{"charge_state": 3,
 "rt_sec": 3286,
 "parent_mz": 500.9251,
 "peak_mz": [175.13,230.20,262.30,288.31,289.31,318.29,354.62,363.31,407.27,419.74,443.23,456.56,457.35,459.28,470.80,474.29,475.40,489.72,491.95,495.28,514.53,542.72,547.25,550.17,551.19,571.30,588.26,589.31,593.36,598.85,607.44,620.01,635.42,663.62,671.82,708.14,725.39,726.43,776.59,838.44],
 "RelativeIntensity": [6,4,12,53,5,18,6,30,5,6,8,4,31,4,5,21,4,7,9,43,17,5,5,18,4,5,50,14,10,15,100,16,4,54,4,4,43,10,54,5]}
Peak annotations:
mz,ion
175.13,y1
288.31,y2
474.29,y4
588.26,y5
725.39,y6
363.31,y6 2+
838.44,y7
419.74,y7 2+
318.29,y8 3+
550.17,b2
776.59,b4
457.35,b5 2+
514.53,b6 2+
542.72,b7 2+
607.44,b8 2+
571.30,y5-NH3
635.42,a3
663.62,b9 2+ or b3
495.28,precursor-H2O 3+
475.40,y4 iso1
551.19,b2 iso1
589.31,y5 iso1
726.43,y6 iso1
Peptide: (tmt)-C(cam)C(cam)IIHNGELR, probability 99%
Modifications: a TMT 6/10/11-plex tag on the N-terminus, carbamidomethylation on C1 and carbamidomethylation on C2
Monoisotopic mass: 1499.7540 Da
Precursor mass error: -0.3 ppm
Cleavages seen: 8 of 9
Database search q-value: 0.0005
Protein's organism: Paratrimastix pyriformis
Observed mass: 1499.753 Da
Specificity: one end was not made by the enzyme
Residues the ladder does not order: C1-C2

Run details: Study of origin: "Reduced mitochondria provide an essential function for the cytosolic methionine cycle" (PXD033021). Sample origin: Paratrimastix pyriformis. Conditions of this sample: material: cells; tmt channels: differential centrifugation subcellular fractions (LOPIT). For digestion, trypsin was used. Acquisition details: instrument Orbitrap Fusion, fragmentation CID. MS2 resolution: low (0.5 m/z tolerance).